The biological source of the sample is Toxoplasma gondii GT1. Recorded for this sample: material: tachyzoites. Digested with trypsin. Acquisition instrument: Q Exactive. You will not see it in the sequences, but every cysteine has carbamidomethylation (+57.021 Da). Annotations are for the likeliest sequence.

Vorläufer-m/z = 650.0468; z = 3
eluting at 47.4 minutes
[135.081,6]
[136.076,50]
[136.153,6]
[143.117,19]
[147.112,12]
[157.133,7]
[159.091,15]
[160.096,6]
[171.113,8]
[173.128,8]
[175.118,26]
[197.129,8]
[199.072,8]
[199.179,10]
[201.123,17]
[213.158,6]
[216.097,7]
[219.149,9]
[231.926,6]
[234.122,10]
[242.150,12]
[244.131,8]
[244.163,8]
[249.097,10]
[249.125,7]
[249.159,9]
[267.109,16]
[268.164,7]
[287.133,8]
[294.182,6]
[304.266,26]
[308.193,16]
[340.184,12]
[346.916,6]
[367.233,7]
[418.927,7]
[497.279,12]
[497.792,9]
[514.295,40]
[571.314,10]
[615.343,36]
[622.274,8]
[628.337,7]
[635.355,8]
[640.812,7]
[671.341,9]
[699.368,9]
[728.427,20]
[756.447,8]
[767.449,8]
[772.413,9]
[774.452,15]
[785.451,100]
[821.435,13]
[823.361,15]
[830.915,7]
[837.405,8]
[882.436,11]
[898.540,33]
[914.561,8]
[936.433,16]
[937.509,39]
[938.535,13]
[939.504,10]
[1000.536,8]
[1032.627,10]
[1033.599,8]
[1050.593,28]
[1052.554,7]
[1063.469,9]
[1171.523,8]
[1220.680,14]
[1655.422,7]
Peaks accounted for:
  175.12 y1
  514.30 y4
  615.34 y5
  728.43 y6
  785.45 y7
  898.54 y8
  774.45 b7
  937.51 b8
  1050.59 b9
  287.13 y2-17
  497.79 y9-17^2+
  143.12 LG-28 internal
  171.11 LG internal
  213.16 VL internal
  242.15 LQ internal
  340.18 PLE internal
  136.08 immonium Y
Putative peptide: KVLQASFYLLGITPLER
How sure: 99%
Alternatives: none
Explained intensity: 46%; Bonds covered: 8 of 16; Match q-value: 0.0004; Protein: arginine--tRNA ligase (TGGT1_210840, S7UKP6); Location: 578-594; Protein's organism: Toxoplasma gondii